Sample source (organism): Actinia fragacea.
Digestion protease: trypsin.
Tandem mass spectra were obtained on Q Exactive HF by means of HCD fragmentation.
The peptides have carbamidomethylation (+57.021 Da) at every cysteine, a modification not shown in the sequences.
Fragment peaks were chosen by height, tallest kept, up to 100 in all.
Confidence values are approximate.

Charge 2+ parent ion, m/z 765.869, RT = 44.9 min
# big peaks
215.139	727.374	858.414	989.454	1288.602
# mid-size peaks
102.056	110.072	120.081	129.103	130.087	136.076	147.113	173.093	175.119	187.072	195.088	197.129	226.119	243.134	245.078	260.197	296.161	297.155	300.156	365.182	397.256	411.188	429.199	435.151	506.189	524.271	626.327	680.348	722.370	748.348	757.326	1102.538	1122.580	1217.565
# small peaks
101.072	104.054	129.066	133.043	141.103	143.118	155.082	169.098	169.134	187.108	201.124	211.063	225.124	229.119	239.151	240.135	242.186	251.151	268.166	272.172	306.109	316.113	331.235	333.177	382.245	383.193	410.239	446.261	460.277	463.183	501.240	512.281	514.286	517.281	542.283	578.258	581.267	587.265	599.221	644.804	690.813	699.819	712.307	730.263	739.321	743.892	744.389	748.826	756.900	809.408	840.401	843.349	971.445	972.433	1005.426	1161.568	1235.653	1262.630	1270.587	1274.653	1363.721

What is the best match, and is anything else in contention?
EIADLMMTNDHLK
How sure: 99%
Competing matches: nothing close

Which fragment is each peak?
- 102.056: a1
- 104.054: Imm-M
- 110.072: Imm-H
- 129.103: y1-H2O
- 130.087: y1-NH3
- 147.113: y1
- 187.072: int(AD)
- 201.124: int(DL-CO)
- 215.139: a2
- 225.124: b2-H2O
- 229.119: int(DL)
- 242.186: y2-H2O
- 243.134: b2
- 251.151: int(HL)
- 260.197: y2
- 296.161: b3-H2O
- 300.156: int(IAD)
- 397.256: y3
- 411.188: b4-H2O
- 429.199: b4
- 512.281: y4
- 514.286: a5
- 524.271: b5-H2O
- 542.283: b5
- 626.327: y5
- 644.804: y11++
- 727.374: y6
- 840.401: y7-H2O
- 858.414: y7
- 971.445: y8-H2O
- 972.433: y8-NH3
- 989.454: y8
- 1102.538: y9
- 1217.565: y10
- 1270.587: y11-H2O
- 1288.602: y11

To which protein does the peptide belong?
Tropomodulin-1-like (LOC116299878, A0A6P8IEN3, Actinia tenebrosa), residues 222 to 234.

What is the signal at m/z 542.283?
m/z 542.283 is due to b5, that is, the first 5 residues (EIADL), charge 1+.

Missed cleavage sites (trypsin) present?
Missed cleavages: none.